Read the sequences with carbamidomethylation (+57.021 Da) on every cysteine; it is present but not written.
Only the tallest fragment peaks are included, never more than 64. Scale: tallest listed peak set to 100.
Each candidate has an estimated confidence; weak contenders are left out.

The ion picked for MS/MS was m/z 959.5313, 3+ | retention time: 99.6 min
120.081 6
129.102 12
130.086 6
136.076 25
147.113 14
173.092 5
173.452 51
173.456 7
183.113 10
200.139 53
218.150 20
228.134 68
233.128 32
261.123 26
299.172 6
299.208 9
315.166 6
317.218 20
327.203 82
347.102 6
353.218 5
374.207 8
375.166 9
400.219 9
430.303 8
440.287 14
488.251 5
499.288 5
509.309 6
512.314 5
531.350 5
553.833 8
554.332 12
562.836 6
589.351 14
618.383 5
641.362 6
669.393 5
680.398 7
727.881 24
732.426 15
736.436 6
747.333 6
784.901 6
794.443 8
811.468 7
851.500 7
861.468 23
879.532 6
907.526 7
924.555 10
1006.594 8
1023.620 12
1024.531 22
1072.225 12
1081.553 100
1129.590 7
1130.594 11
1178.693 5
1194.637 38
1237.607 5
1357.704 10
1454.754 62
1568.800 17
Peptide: NLVLNSIGLVTALNPYLGYENSTIVAK
Confidence in the match: 0.99
Modified residues: none; Calculated monoisotopic mass: 2875.5695 Da; Precursor mass error: +0.9 ppm; Explained intensity: 81%; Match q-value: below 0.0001; Protein match: Aspartate ammonia-lyase (aspA1, A0AA86API1); Protein's organism: Sulfurospirillum multivorans; Observed mass: 2875.572 Da; Residues the ladder does not order: N1-L2, I7-G8, T11-L13
Matched peaks: {"147.113": "y1", "218.150": "y2", "317.218": "y3", "430.303": "y4", "531.350": "y5", "618.383": "y6", "732.426": "y7", "861.468": "y8", "1024.531": "y9", "1081.553": "y10", "1194.637": "y11", "1357.704": "y12", "1454.754": "y13", "727.881": "y13++", "1568.800": "y14", "784.901": "y14++", "228.134": "b2", "327.203": "b3", "440.287": "b4", "554.332": "b5", "641.362": "b6", "811.468": "b8", "924.555": "b9", "1023.620": "b10", "129.102": "y1-H2O", "130.086": "y1-NH3", "736.436": "b7-H2O", "794.443": "b8-NH3", "907.526": "b9-NH3", "1006.594": "b10-NH3", "200.139": "a2", "299.208": "a3", "173.092": "internal TA", "233.128": "internal PY-CO", "261.123": "internal PY", "299.172": "internal ALN", "315.166": "internal LNS", "374.207": "internal PYL", "375.166": "internal NPY", "400.219": "internal TALN", "488.251": "internal LNPY", "136.076": "imm. Y"}

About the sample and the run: Organisms in this study: Sulfurospirillum multivorans and Sulfurospirillum cavolei NBRC 109482. Experimental condition: material: cells; extract: crude extract, short SDS gel cleanup. Enzymatic digestion was performed using trypsin. How were the spectra acquired? On Orbitrap Fusion, using HCD.